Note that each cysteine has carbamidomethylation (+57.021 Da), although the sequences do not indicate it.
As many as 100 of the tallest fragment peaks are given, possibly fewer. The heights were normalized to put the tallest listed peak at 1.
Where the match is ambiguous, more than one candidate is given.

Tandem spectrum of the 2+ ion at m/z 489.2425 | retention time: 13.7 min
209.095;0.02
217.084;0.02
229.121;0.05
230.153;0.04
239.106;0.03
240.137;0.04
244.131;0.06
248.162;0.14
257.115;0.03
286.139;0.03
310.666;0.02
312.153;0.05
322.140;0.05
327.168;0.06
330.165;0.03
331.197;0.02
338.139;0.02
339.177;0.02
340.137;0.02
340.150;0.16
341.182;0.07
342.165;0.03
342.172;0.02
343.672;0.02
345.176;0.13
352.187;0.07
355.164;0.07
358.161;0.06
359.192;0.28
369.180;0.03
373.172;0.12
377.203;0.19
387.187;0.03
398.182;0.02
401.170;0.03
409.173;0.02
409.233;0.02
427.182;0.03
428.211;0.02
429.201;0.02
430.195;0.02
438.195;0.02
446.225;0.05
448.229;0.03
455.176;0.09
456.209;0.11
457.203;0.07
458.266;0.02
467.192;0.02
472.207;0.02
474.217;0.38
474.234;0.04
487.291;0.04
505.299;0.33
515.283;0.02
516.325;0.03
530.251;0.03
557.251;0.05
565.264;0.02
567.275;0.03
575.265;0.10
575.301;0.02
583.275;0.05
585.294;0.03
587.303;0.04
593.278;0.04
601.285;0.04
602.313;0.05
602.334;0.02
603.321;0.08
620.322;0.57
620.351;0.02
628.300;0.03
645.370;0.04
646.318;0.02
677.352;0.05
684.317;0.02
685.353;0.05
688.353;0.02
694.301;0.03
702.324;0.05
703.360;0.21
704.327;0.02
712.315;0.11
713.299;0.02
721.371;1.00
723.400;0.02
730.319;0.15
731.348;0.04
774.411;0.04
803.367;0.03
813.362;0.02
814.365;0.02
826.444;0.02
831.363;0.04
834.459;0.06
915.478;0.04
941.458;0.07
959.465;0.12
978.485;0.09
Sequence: [+27.9949]-DLTDKETK
Certainty: highly likely
Other contenders: none close
Formula: C40H68N10O18 | Monoisotopic mass: 976.4713 Da | Error: -0.9 ppm | Bond coverage: 7 of 7 | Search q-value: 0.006 | Measured neutral mass: 976.470 Da | Order not shown by the fragments: none
Peak labels:
* 721.37 = y6
* 620.32 = y5
* 474.22 = int TDKE
* 505.30 = y4
* 359.19 = y3-H2O
* 703.36 = y6-H2O
* 377.20 = y3
* 340.15 = b3-H2O
* 730.32 = b6
* 248.16 = y2
* 345.18 = int TDK
* 373.17 = int DKE
* 712.32 = b6-H2O
* 455.18 = b4-H2O
* 352.19 = y6-H2O^2
* 355.16 = int DKE-H2O
* 244.13 = int DK
* 358.16 = b3
* 327.17 = int TDK-H2O
* 834.46 = y7
* 229.12 = a2
* 583.28 = b5-H2O
* 602.31 = y5-H2O
* 487.29 = y4-H2O
* 601.29 = b5
* 831.36 = b7
* 230.15 = y2-H2O
* 257.12 = b2
* 330.17 = a3
* 239.11 = b2-H2O
* 713.30 = b6-NH3
* 310.67 = y5^2
* 813.36 = b7-H2O
* 217.08 = int TD

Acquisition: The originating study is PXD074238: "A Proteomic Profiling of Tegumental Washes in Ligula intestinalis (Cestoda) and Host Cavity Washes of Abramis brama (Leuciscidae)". The study characterises the host–parasite interface between Ligula intestinalis plerocercoids and their fish host, the common bream. Proteomes of tegumental washes from the parasite surface and of body cavity washes from infected and uninfected bream were compared, with each sample run in duplicate. Recorded for this sample: extract: PBS wash with protease inhibitors. Proteins were subjected to digestion with trypsin. Acquired on timsTOF Pro.